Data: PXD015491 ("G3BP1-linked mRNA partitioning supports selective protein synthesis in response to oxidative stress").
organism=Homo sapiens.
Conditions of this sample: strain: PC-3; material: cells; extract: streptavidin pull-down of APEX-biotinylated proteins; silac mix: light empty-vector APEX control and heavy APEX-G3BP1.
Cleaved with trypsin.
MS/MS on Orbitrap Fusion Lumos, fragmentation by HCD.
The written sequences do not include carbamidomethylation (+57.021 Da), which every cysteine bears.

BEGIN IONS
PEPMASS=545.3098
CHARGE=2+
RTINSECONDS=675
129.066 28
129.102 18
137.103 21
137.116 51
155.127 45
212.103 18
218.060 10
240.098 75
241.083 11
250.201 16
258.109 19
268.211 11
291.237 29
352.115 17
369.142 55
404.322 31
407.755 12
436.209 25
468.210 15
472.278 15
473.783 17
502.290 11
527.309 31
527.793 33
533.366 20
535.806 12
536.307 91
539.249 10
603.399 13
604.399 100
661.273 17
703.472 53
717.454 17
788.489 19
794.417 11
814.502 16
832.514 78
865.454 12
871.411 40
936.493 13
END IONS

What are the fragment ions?
y1-18	137.12
y1	155.13
b2-18	240.10
b2-17	241.08
int(LK[+8.0142])	250.20
b2	258.11
y2	291.24
b3-18	369.14
y3	404.32
y7-18^2	407.76
b4-18	468.21
y8-17^2	472.28
y4	533.37
precursor-18^2	536.31
b5-18	539.25
y5	604.40
y6	703.47
y7-18	814.50
y7	832.51

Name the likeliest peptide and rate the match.
#1 EQEVAELK[+8.0142]K[+8.0142] (0.99)

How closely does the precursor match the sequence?
With a calculated m/z of 545.3097, the error comes to +0.2 ppm.

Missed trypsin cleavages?
None present.